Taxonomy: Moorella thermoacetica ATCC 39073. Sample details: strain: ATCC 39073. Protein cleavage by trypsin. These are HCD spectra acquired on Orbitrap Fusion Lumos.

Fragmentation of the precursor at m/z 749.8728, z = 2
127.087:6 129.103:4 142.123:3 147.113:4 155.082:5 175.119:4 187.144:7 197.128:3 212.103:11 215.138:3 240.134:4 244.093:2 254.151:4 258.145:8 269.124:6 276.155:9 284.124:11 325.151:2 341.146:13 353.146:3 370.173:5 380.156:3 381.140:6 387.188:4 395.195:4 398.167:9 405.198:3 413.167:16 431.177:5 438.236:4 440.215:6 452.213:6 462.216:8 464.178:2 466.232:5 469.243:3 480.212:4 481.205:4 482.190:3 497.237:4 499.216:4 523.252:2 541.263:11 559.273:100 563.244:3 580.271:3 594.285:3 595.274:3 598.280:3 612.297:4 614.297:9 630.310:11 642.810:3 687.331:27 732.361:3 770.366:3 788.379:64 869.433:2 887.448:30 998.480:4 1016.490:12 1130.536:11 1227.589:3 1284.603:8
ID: LTGPNEVTGAPGEEK (99%)
Modified residues: none | Formula: C63H103N17O25 | Precursor neutral mass: 1497.731 Da
Marked peaks: 147.113 y1; 276.155 y2; 405.198 y3; 462.216 y4; 559.273 y5; 630.310 y6; 687.331 y7; 788.379 y8; 887.448 y9; 1016.490 y10; 1130.536 y11; 1227.589 y12; 614.297 y12²⁺; 1284.603 y13; 642.810 y13²⁺; 215.138 b2; 612.297 b6; 869.433 b9; 129.103 y1-H2O; 258.145 y2-H2O; 387.188 y3-H2O; 541.263 y5-H2O; 770.366 y8-H2O; 998.480 y10-H2O; 197.128 b2-H2O; 254.151 b3-H2O; 466.232 b5-NH3; 594.285 b6-H2O; 595.274 b6-NH3; 187.144 a2; 127.087 internal-GP-CO; 155.082 internal-GP; 212.103 internal-PN; 244.093 internal-NE; 269.124 internal-GPN; 284.124 internal-PGE; 341.146 internal-PNE; 370.173 internal-TGPN; 398.167 internal-GPNE; 413.167 internal-PGEE; 440.215 internal-PNEV; 598.280 internal-PNEVTG